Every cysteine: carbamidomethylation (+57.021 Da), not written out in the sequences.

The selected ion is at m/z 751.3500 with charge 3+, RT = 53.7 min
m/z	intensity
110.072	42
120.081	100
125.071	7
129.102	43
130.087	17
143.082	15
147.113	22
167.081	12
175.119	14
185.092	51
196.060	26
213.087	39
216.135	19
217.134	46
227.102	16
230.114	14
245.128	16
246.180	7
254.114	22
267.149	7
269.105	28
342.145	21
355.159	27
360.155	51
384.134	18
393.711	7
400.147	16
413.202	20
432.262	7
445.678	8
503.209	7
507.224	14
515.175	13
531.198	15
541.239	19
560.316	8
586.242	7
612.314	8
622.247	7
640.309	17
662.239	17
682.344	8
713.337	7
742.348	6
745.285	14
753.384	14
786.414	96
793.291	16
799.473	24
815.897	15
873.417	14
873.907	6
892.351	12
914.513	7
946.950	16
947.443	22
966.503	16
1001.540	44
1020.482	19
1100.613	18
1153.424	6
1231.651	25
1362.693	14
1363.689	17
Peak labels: y1 +K 147.11; y2 +V 246.18; y3 +W 432.26; y4 +Q 560.32; y6 +PE 786.41; y6++ 393.71; y7 +K 914.51; y8 +S 1001.54; y9 +V 1100.61; y10 +M 1231.65; y11 +M 1362.69; y13++ +MH 815.90; y14++ +D 873.42; y15++ +F 946.95; y16++ +F 1020.48; b2 +DP 213.09; b3 +F 360.16; b4 +F 507.22; b5 +D 622.25; b7++ +MH 445.68; y1-H2O 129.10; y1-NH3 130.09; b3-H2O 342.15; a2 185.09; internal SK 216.14; internal PF-CO 217.13; internal PE 227.10; internal PF 245.13; internal MH 269.11; internal PEQ 355.16; internal DMH 384.13; internal MHM 400.15; internal DMHM 515.18; internal FDMH 531.20; internal PEQW 541.24; internal PEQWV 640.31; imm. H 110.07; imm. F 120.08; y15++ isotope 947.44; y11 isotope 1363.69
Rank 1: DPFFDMHMMVSKPEQWVK (confident)
Modifications: none; Chemical formula: C103H150N24O27S3; Theoretical neutral mass: 2251.0264 Da; Precursor error: +0.8 ppm; Matched intensity: 77%; Backbone bonds with an ion: 14 of 17; Observed mass: 2251.028 Da; Order not fixed by the main ion series: D1-P2, M6-H7, P13-E14

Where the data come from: Source species: Homo sapiens. The method of fragmentation was HCD.